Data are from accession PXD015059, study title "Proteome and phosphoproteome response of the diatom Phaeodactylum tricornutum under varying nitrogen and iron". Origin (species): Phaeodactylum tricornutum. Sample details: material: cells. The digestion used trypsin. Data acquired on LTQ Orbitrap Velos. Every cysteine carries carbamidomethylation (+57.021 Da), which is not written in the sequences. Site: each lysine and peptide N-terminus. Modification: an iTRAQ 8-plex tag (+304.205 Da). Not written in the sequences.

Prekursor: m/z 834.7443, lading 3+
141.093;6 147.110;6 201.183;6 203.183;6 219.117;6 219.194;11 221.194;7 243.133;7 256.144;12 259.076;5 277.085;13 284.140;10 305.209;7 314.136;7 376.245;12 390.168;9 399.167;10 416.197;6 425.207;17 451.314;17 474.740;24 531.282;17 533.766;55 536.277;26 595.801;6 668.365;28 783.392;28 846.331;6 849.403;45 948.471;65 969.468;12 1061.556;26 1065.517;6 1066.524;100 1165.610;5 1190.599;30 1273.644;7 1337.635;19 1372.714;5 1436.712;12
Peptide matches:
* ACPTDVLEM(ox)VPWDGCK | confident, 99%
PTMs: oxidation on M9
Precursor error: -4.1 ppm
Share of listed intensity explained: 77%
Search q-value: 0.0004
Taxon: Phaeodactylum tricornutum
Matched peaks: {"1066.524": "y6", "948.471": "b6", "533.766": "y6 2+", "849.403": "b5", "1190.599": "b8", "668.365": "y3", "783.392": "y4", "1061.556": "b7", "536.277": "b2", "1337.635": "b9", "451.314": "y1", "277.085": "int EM(ox)", "376.245": "b1", "969.468": "y5", "1436.712": "b10", "256.144": "int PW-CO", "284.140": "int PW", "399.167": "int PWD", "390.168": "int LEM(ox)", "305.209": "whole tag", "243.133": "int LE"}